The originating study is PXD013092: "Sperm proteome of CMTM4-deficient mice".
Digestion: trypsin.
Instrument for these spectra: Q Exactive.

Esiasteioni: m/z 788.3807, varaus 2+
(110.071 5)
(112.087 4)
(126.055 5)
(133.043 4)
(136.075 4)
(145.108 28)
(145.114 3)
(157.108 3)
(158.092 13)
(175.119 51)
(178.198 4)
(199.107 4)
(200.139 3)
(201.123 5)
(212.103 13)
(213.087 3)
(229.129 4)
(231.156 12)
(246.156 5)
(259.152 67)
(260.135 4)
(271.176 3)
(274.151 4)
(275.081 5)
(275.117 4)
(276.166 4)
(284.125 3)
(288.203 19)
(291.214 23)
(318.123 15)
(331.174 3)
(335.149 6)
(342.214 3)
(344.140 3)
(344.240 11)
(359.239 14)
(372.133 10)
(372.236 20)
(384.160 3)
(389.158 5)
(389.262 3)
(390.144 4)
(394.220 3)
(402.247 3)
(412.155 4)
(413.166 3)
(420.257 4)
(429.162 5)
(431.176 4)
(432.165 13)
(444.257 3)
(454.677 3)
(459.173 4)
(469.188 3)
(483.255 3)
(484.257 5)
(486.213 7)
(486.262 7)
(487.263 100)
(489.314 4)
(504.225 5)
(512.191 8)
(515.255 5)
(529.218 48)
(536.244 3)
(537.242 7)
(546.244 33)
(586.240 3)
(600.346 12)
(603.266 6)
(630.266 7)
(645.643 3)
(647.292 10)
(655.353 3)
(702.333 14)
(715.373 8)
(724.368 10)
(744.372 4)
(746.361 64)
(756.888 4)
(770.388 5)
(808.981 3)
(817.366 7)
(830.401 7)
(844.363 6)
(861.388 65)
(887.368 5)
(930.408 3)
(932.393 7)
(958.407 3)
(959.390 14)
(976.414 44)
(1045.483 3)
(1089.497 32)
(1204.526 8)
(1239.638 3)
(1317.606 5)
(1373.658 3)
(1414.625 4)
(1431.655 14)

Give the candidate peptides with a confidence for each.
(+144.10)-NIDIN(+0.98)DVTPNC(+57.02)R
Certainty: very high

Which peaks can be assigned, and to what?
immonium R-NH3 112.087; immonium C(cam) 133.043; tag ion 145.108; y_1-H2O 157.108; y_1-NH3 158.092; y_1 175.119; int(TP) 199.107; int(VT) 201.123; int(PN) 212.103; a_1 231.156; b_1 259.152; int(NC(+57.02)) 275.081; y_2-NH3 318.123; y_2 335.149; a_2 344.240; int(PNC(+57.02)) 372.133; b_2 372.236; int(N(+0.98)DVT) 431.176; y_3-NH3 432.165; int(DIN(+0.98)D) 459.173; b_3 487.263; y_4-NH3 529.218; y_9-H2O 2+ 536.244; y_4 546.244; b_4 600.346; y_5-NH3 630.266; y_5 647.292; b_5 715.373; y_6 746.361; b_6 830.401; y_7-NH3 844.363; y_7 861.388; y_8-H2O 958.407; y_8-NH3 959.390; y_8 976.414; y_9 1089.497; y_10 1204.526; y_11 1317.606

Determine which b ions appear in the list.
b1, b2, b3, b4, b5 and b6.

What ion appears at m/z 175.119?
Peak m/z 175.119 -> y_1: the last residue (R), charge 1+.

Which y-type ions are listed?
y1, y2, y4, y5, y6, y7, y8, y9, y10 and y11.

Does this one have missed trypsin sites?
Count: 0.